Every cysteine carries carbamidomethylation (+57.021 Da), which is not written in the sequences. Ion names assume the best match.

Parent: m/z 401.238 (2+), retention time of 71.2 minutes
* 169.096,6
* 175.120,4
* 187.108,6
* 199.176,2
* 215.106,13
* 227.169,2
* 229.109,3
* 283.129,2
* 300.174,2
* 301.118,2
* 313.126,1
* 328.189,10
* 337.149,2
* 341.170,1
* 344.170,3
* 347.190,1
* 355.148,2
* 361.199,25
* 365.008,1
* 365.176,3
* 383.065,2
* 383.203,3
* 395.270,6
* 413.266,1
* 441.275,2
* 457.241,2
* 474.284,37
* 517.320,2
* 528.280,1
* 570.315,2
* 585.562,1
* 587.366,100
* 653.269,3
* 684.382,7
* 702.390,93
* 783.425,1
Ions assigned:
y1: 175.120
y4: 474.284
y5: 587.366
y6: 702.390
b2: 215.106
b3: 328.189
b5: 570.315
y6-H2O: 684.382
a2: 187.108
What it could be:
- VDLNKGR, 95%
Modified residues: none
Molecular formula: C33H60N12O11
Calculated monoisotopic mass: 800.4505 Da
Intensity explained: 77%
Backbone bonds with an ion: 5 of 6
Measured neutral mass: 800.461 Da

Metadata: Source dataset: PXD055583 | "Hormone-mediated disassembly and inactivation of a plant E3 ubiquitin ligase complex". The biological material was derived from Arabidopsis thaliana. The protein sample was treated with trypsin for digestion. Note that the instrument was TripleTOF 5600.